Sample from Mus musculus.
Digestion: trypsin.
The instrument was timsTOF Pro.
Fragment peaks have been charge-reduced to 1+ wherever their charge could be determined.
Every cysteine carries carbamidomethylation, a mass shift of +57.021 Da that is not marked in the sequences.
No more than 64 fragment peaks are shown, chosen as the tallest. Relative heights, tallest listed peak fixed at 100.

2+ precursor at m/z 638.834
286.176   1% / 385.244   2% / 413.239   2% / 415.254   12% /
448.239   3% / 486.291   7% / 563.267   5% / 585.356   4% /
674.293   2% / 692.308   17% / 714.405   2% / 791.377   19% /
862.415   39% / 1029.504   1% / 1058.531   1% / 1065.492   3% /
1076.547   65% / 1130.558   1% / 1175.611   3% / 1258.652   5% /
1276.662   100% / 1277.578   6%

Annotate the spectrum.
448.239 [y4] | 563.267 [y5 +D] | 692.308 [y6 +E] | 791.377 [y7 +V] | 862.415 [y8 +A] | 1076.547 [y9 +K[hydroxyisobutyryl]] | 1175.611 [y10 +V] | 415.254 [b3 +TVK[hydroxyisobutyryl]] | 486.291 [b4 +A] | 585.356 [b5 +V] | 714.405 [b6 +E] | 1029.504 [b9 +DEA] | 1130.558 [b10 +T] | 674.293 [y6-H2O] | 1058.531 [y9-H2O] | 1276.662 [precursor] | 286.176 [internal K[hydroxyisobutyryl]A] | 385.244 [internal VK[hydroxyisobutyryl]A]

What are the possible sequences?
  TVK[hydroxyisobutyryl]AVEDEATK, probability 90%

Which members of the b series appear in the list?
b3, b4, b5, b6, b9 and b10.

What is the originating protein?
Talin-1 (Tln1, P26039), residues 2131 to 2141.

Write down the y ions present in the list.
y4, y5, y6, y7, y8, y9 and y10.

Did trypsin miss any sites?
No, none.